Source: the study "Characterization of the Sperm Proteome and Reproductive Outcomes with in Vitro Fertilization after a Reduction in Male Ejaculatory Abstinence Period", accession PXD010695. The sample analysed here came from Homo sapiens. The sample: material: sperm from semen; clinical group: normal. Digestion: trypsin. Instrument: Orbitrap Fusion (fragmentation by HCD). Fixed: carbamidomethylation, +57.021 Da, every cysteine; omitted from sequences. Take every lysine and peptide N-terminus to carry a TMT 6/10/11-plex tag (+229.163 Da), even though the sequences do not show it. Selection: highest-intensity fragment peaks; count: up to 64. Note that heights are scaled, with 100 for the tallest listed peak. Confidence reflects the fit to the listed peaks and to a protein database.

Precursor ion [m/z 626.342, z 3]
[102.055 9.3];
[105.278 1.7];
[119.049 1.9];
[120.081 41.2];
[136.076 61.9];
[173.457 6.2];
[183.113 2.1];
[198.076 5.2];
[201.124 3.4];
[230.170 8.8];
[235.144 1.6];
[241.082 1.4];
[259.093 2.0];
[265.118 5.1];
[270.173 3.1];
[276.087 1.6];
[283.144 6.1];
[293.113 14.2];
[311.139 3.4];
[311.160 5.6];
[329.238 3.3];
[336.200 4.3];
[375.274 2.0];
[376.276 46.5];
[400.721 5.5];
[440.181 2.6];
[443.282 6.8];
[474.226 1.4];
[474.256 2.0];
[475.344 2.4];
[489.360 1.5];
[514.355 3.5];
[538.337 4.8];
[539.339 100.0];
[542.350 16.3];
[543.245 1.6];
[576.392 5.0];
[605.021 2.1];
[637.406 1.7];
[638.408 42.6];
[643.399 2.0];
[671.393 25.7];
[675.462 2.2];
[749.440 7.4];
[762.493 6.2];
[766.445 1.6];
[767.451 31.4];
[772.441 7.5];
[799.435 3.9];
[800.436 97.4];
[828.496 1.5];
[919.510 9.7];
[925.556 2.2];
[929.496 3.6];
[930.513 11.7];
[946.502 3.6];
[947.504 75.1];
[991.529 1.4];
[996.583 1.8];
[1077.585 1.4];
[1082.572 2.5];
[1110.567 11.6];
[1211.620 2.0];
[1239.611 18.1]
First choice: VNVEEFYEVYK (99%)
Calculated mass: 1876.0024 Da
Bond coverage: 10 of 10
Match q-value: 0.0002
Measured neutral mass: 1876.004 Da
Stretches of unproven order: none
Peak assignments:
539.339	y2
800.436	b5
947.504	b6
136.076	imm Y
376.276	y1
638.408	y3
120.081	imm F
767.451	y4
671.393	b4
1239.611	b8
542.350	b3
293.113	internal-YE
930.513	y5
1110.567	b7
919.510	a6
102.055	imm E
230.170	cleaved tag
772.441	a5
749.440	y4-H2O
443.282	b2
283.144	internal-FY-CO
265.118	internal-YE-CO
929.496	b6-H2O
514.355	a3
311.139	internal-FY
329.238	b1
270.173	y2(2+)
440.181	internal-EFY
1082.572	a7
643.399	a4
1211.620	a8
259.093	internal-EE
1077.585	y6
241.082	internal-EE-H2O